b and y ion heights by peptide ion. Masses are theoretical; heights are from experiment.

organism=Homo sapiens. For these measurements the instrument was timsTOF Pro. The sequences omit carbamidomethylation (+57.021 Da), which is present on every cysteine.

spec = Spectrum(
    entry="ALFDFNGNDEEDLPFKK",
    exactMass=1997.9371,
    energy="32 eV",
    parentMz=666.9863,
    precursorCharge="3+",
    peak_mz=[275.208,422.276,447.224,519.329,594.292,632.413,646.312,703.333,747.440,765.357,776.868,834.381,876.483,907.915,964.457,994.427,1005.525,1120.552,1234.595,1252.512,1291.616,1405.659],
    h=[77.6,20.3,51.0,30.1,72.0,34.3,79.7,100.0,57.3,60.2,99.3,100.0,20.3,86.0,42.7,57.3,59.4,15.4,25.2,20.3,26.6,70.6],
    annotation=["y2","y3","b4","y4","b5","y5","y11++","y12++","y6","b7","y13++","y14++","y7","y15++","y16++","b9","y8","y9","y10","b11","y11","y12"]
)

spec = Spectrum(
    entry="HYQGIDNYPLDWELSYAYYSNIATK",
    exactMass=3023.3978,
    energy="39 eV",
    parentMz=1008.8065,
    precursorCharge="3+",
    peak_mz=[429.188,546.325,597.295,633.357,714.321,751.839,761.875,796.420,816.360,828.363,916.418,959.483,991.427,1030.520,1193.584,1201.564,1280.616,1353.611,1362.645],
    h=[47.5,84.2,75.8,70.0,60.0,86.7,85.8,8.3,90.8,9.2,69.2,71.7,51.7,100.0,41.7,45.8,35.0,88.3,42.5],
    annotation=["b3","y5","y10++","y6","b6","b12++","y13++","y7","b13++","b7","b15++","y8","b8","y9","y10","b10","y11","b22++","y23++"]
)

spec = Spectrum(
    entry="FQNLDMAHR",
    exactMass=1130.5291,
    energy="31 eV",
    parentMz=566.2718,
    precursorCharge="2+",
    peak_mz=[312.178,503.261,514.255,629.282,742.366,856.409,984.468],
    h=[67.7,80.7,17.7,63.7,100.0,42.7,70.2],
    annotation=["y2","b4","y4","y5","y6","y7","y8"]
)

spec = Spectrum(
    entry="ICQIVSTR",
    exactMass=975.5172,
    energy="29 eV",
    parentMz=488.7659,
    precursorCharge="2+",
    peak_mz=[363.199,402.181,462.267,575.351,703.410,863.440],
    h=[42.2,50.4,100.0,51.9,65.2,54.1],
    annotation=["y3","b3","y4","y5","y6","y7"]
)